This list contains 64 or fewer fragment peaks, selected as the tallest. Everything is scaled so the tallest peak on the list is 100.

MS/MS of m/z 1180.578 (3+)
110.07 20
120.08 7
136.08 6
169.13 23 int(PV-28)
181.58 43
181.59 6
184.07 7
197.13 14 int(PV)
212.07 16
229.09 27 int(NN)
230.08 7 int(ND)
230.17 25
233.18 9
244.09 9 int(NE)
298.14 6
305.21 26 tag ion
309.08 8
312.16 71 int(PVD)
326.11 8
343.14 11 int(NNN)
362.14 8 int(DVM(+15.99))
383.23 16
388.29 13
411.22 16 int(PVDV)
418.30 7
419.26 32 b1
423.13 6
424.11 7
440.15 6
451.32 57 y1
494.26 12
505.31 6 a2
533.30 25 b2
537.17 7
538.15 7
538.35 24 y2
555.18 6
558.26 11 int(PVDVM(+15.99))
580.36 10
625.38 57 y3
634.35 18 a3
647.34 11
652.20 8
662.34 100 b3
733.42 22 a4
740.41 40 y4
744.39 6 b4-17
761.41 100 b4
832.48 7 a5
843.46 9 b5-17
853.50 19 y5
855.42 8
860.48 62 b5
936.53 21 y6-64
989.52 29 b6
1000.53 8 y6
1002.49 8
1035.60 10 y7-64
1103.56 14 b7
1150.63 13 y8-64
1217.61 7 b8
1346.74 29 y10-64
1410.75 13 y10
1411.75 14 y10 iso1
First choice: (+304.21)-NNEVVENNNNDNNNNIPVDVM(+15.99)IDSSK(+304.21) (99%)
Molecular formula: C132[13C]14H237N39[15N]4O56S
Backbone bonds with an ion: 15 of 25
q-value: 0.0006
Precursor neutral mass: 3538.712 Da

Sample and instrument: Sample origin: Plasmodium falciparum 3D7. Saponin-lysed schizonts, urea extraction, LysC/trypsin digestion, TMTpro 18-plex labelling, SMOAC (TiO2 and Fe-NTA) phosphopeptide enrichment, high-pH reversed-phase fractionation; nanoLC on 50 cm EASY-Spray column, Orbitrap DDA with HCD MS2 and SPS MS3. Recorded for this sample: strain: 3D7; material: schizonts; treatment: compound 2 for 2 h then washout for 15 min; extract: phosphopeptides (SMOAC TiO2 and Fe-NTA), high pH reversed-phase fraction; tmt mix: PKG-GFP control, pkg T695A and pkg T695E lines (rapamycin treated), 3 biological x 2 technical replicates; fraction: 4. Proteins were proteolysed with trypsin. Acquired on Orbitrap Eclipse with HCD.